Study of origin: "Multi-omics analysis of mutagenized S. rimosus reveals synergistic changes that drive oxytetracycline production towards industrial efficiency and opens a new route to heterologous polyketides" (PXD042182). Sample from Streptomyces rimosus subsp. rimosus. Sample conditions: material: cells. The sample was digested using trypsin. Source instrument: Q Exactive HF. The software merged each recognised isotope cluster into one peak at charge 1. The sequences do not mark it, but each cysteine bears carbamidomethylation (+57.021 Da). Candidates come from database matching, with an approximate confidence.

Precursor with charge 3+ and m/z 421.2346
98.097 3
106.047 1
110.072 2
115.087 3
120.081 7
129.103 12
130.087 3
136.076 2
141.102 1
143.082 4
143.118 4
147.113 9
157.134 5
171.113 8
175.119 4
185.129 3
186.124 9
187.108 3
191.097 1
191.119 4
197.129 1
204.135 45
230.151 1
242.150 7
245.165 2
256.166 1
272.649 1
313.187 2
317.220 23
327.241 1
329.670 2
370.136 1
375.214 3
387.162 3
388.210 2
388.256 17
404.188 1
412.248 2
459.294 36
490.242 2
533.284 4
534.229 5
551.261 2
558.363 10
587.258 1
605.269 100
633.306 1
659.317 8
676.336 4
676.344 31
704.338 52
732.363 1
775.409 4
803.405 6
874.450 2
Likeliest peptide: AFRDDVVAAIGK - 0.99
Mods: none; Formula: C56H92N16O17; Error: -0.5 ppm; Bonds covered: 9 of 11; Protein match: Sulfurtransferase (SRIMR7_16605, A0ABY3Z0J4); Species: Streptomyces rimosus; Measured neutral mass: 1260.682 Da; Residues the ladder does not order: A1-R3
Fragment matches: {"147.113": "y1", "204.135": "y2", "317.220": "y3", "388.256": "y4", "459.294": "y5", "230.151": "y5++", "558.363": "y6", "375.214": "b3", "490.242": "b4", "605.269": "b5", "704.338": "b6", "803.405": "b7", "874.450": "b8", "129.103": "y1-H2O", "130.087": "y1-NH3", "186.124": "y2-H2O", "187.108": "y2-NH3", "587.258": "b5-H2O", "191.119": "a2", "676.344": "a6", "775.409": "a7", "115.087": "int AA-CO", "143.082": "int AA", "143.118": "int VA-CO", "157.134": "int AI-CO", "171.113": "int VA", "185.129": "int AI", "242.150": "int VAA", "256.166": "int AAI", "313.187": "int AAIG", "387.162": "int RDD", "534.229": "int FRDD", "120.081": "immonium F"}